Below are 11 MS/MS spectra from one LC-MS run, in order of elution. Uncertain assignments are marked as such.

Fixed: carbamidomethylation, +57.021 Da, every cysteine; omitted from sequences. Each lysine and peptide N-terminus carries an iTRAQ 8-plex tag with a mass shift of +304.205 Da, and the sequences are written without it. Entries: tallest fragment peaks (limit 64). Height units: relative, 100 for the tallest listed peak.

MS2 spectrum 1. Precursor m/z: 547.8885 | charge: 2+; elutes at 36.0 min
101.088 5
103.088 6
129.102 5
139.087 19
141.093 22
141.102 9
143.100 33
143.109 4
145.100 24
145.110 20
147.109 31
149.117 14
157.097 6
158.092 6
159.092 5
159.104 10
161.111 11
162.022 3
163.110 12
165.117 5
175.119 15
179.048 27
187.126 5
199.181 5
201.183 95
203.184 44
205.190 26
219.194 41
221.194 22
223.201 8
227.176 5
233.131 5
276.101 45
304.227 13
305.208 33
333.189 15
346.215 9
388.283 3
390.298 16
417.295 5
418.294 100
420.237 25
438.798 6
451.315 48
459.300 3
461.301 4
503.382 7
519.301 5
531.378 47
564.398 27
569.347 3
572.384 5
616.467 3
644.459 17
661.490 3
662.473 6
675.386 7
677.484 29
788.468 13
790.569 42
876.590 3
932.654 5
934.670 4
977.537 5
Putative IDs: not identified

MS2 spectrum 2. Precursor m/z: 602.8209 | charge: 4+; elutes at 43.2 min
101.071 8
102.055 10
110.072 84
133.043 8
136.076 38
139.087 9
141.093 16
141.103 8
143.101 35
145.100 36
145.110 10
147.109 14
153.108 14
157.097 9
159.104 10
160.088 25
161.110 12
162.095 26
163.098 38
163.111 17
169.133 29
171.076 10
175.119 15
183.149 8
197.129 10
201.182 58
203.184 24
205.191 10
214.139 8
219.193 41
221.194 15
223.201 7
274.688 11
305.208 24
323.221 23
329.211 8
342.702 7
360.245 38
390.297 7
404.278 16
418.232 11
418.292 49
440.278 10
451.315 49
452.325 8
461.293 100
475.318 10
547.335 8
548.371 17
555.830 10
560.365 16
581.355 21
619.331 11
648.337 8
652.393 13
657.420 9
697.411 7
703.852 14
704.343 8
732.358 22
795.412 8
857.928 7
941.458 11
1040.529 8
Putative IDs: not identified

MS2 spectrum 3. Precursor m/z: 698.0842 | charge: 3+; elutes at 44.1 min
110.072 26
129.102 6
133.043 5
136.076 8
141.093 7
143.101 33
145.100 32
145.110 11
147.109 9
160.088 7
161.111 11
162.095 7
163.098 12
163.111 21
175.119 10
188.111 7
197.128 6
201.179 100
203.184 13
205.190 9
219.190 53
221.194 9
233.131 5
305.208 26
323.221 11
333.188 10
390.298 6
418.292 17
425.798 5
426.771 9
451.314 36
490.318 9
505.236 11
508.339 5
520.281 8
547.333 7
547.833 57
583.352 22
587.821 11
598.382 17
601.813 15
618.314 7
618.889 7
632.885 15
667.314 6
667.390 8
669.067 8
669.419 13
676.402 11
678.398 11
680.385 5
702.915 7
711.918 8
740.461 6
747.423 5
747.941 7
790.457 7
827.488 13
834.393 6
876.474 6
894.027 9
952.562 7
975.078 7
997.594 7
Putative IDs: unidentified

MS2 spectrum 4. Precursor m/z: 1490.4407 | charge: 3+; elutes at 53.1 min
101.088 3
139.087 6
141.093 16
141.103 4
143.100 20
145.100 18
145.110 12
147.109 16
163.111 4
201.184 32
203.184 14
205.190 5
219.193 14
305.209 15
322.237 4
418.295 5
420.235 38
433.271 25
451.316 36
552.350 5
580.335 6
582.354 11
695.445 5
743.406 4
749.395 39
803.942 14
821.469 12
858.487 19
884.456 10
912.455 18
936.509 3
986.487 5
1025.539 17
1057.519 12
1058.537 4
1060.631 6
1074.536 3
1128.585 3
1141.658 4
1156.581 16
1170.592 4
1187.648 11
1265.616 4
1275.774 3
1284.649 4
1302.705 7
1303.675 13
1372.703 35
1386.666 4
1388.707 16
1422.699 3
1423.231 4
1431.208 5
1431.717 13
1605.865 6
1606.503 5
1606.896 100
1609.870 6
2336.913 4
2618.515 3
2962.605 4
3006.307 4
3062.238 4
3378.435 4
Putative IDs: no peptide assigned

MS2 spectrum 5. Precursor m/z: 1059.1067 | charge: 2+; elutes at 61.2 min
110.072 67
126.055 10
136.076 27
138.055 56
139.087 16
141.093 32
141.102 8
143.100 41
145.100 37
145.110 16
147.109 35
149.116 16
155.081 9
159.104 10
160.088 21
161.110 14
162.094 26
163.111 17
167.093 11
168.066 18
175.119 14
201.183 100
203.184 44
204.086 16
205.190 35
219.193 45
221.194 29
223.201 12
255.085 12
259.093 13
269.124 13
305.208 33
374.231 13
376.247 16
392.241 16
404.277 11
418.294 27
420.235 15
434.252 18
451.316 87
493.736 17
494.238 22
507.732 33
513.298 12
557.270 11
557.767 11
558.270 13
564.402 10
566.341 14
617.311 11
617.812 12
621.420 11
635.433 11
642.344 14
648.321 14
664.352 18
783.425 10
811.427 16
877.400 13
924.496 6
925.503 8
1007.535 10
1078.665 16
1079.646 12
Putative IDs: {"STGNFLTLTQAIDK": 0.75}
Fragment ions:
110.072 67 ?
126.055 10 ?
136.076 27 ?
138.055 56 ?
139.087 16 ?
141.093 32 ?
141.102 8 ?
143.100 41 ?
145.100 37 ?
145.110 16 ?
147.109 35 ?
149.116 16 ?
155.081 9 ?
159.104 10 ?
160.088 21 ?
161.110 14 ?
162.094 26 ?
163.111 17 ?
167.093 11 ?
168.066 18 ?
175.119 14 ?
201.183 100 ?
203.184 44 ?
204.086 16 ?
205.190 35 ?
219.193 45 ?
221.194 29 ?
223.201 12 ?
255.085 12 ?
259.093 13 ?
269.124 13 ?
305.208 33 whole tag
374.231 13 ?
376.247 16 ?
392.241 16 b1
404.277 11 ?
418.294 27 ?
420.235 15 ?
434.252 18 ?
451.316 87 y1
493.736 17 ?
494.238 22 ?
507.732 33 ?
513.298 12 ?
557.270 11 ?
557.767 11 ?
558.270 13 ?
564.402 10 ?
566.341 14 y2
617.311 11 ?
617.812 12 ?
621.420 11 ?
635.433 11 ?
642.344 14 ?
648.321 14 ?
664.352 18 b4
783.425 10 a5
811.427 16 b5
877.400 13 ?
924.496 6 b6
925.503 8 ?
1007.535 10 b7-18
1078.665 16 ?
1079.646 12 ?

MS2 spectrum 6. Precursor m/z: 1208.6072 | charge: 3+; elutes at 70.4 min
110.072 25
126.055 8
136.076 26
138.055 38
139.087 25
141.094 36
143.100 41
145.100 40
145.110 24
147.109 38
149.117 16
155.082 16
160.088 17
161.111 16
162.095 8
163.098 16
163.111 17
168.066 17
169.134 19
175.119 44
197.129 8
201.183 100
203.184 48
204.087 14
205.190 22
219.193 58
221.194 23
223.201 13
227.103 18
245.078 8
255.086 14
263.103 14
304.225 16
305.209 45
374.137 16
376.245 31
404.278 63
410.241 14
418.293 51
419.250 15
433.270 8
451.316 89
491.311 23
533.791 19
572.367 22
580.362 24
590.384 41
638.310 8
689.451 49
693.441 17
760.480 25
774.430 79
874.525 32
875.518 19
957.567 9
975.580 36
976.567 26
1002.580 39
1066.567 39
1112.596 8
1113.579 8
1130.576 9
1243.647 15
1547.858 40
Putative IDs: unknown

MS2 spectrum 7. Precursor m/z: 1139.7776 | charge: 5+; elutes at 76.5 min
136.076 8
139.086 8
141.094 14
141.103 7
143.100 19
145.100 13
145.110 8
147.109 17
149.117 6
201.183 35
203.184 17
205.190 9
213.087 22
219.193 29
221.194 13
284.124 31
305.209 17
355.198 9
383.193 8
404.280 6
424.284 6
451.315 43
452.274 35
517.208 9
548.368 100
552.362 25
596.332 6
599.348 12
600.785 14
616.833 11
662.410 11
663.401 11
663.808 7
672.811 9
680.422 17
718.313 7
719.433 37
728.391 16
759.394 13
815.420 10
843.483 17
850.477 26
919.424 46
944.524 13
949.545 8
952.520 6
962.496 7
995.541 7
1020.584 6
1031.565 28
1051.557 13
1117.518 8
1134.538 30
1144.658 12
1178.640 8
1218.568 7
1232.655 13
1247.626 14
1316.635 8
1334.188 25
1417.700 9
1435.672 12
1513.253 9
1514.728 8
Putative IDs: no confident match

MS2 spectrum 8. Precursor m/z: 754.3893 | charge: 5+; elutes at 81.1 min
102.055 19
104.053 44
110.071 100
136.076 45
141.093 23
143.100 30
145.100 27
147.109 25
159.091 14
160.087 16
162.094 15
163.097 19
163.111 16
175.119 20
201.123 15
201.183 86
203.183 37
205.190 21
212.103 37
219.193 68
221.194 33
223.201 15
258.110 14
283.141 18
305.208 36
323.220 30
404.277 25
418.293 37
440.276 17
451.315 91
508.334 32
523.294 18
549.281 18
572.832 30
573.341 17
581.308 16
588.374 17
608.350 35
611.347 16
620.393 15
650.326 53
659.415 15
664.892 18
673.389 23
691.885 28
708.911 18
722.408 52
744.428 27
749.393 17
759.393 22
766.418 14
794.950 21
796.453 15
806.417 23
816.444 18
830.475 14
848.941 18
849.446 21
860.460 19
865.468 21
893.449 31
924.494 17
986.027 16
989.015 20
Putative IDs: unknown

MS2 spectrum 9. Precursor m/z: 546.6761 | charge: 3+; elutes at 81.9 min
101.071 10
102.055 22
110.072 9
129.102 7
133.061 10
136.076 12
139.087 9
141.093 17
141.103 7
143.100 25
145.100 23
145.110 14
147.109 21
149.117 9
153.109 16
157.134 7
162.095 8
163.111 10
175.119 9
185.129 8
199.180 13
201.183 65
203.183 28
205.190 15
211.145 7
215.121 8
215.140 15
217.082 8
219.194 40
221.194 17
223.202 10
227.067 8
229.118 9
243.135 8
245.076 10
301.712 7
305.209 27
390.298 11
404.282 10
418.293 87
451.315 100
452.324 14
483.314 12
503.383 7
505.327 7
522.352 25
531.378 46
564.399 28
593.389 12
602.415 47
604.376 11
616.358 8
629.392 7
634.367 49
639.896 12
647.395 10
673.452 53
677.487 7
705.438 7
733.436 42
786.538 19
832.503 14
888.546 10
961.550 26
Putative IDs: {"ISEVVELLK": 0.90}
Intensity explained: 36%
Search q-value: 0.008
Fragment ions:
101.071 10 ?
102.055 22 imm E
110.072 9 ?
129.102 7 ?
133.061 10 ?
136.076 12 ?
139.087 9 ?
141.093 17 ?
141.103 7 ?
143.100 25 ?
145.100 23 ?
145.110 14 ?
147.109 21 ?
149.117 9 ?
153.109 16 ?
157.134 7 ?
162.095 8 ?
163.111 10 ?
175.119 9 ?
185.129 8 ?
199.180 13 ?
201.183 65 ?
203.183 28 ?
205.190 15 ?
211.145 7 ?
215.121 8 ?
215.140 15 ?
217.082 8 ?
219.194 40 ?
221.194 17 ?
223.202 10 ?
227.067 8 ?
229.118 9 ?
243.135 8 ?
245.076 10 ?
301.712 7 ?
305.209 27 whole tag
390.298 11 a1
404.282 10 ?
418.293 87 b1
451.315 100 y1
452.324 14 ?
483.314 12 ?
503.383 7 ?
505.327 7 b2
522.352 25 ?
531.378 46 ?
564.399 28 y2
593.389 12 ?
602.415 47 ?
604.376 11 ?
616.358 8 b3-18
629.392 7 ?
634.367 49 b3
639.896 12 ?
647.395 10 ?
673.452 53 ?
677.487 7 y3
705.438 7 a4
733.436 42 b4
786.538 19 ?
832.503 14 b5
888.546 10 ?
961.550 26 b6

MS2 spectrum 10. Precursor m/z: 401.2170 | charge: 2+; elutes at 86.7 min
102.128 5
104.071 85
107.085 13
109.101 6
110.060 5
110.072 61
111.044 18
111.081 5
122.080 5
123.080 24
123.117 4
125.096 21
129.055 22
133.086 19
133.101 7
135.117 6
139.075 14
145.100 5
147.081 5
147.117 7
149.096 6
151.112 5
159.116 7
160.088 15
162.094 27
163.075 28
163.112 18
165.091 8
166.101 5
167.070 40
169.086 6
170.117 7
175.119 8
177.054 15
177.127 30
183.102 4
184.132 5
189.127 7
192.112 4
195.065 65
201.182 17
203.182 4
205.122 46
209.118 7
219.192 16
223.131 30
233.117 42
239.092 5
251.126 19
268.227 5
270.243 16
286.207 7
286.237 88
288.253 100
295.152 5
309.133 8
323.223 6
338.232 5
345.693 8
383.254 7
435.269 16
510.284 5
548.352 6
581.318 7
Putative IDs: none found

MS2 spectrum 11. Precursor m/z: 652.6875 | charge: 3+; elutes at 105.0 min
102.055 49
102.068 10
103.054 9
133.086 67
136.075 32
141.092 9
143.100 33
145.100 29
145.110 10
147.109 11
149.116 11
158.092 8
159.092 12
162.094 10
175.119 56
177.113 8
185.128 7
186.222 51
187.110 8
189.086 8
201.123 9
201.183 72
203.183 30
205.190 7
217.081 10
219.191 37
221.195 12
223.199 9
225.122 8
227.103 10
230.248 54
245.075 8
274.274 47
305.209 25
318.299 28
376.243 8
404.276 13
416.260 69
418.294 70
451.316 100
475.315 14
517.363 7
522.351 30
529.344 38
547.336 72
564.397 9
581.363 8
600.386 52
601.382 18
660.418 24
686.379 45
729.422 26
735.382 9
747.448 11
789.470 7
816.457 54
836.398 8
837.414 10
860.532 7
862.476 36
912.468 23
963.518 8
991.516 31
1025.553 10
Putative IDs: unidentified
Seems to contain ions of: LEISDEFSEAIGALR (3+, m/z 652.02): y1 175.119, y4 416.260, y5 529.344, b2 547.336, y6 600.386, y7 729.422, y8 816.457, b5 862.476

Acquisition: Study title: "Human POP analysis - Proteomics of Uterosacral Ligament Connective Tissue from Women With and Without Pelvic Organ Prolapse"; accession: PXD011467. The sample was obtained from Homo sapiens. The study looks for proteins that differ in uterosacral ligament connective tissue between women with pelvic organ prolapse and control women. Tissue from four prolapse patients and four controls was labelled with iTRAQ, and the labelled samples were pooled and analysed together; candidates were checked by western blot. The sample: material: uterosacral ligament connective tissue. The protein sample was treated with trypsin for digestion. The mass spectrometer was Q Exactive.